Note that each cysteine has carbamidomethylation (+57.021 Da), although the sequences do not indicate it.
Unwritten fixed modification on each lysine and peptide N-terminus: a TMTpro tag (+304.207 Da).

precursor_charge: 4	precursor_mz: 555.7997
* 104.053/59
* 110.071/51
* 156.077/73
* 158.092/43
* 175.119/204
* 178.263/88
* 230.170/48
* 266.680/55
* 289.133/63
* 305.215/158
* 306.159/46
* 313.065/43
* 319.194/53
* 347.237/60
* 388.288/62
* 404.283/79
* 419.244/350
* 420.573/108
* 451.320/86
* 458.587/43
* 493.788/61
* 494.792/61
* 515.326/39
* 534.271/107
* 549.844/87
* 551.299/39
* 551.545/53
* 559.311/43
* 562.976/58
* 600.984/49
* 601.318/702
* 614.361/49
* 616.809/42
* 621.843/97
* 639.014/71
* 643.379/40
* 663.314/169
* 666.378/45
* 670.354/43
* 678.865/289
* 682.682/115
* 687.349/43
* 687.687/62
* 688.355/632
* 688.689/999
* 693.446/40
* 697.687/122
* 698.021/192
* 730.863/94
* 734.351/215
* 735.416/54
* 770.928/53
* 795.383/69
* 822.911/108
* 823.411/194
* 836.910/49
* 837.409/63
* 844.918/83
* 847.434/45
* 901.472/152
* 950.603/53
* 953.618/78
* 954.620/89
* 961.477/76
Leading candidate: ARVEVERDNLAEDIMR - secure, 99%
Mods: only the fixed ones | Molecular formula: C86[13C]7H159N27[15N]2O31S | Calculated mass: 2219.1653 Da | Precursor error: +2.0 ppm | Bond coverage: 12 of 15 | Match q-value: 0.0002 | Protein match: Vimentin (Vim, P20152) | Residues: 169-184 | Organism: Mus musculus
Fragment matches: 175.12 y1, 306.16 y2, 419.24 y3, 534.27 y4, 663.31 y5, 734.35 y6, 847.43 y7, 961.48 y8, 616.81 y10(2+), 730.86 y12(2+), 795.38 y13(2+), 844.92 y14(2+), 266.68 b2(2+), 494.79 b6(2+), 420.57 b8(3+), 458.59 b9(3+), 562.98 b12(3+), 901.47 b13(2+), 601.32 b13(3+), 639.01 b14(3+), 158.09 y1-NH3, 289.13 y2-NH3, 515.33 b2-NH3, 621.84 b8-NH3(2+), 678.87 b9-NH3(2+), 770.93 b11-NH3(2+), 551.30 prec-H2O(4+), 551.55 prec-NH3(4+), 104.05 immonium M, 305.22 whole tag

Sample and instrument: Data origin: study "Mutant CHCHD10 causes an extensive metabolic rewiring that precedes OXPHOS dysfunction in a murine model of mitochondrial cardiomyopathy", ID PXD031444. Taxon: Mus musculus. Protease: trypsin. The spectra come from Orbitrap Fusion Lumos, and fragmentation was by HCD.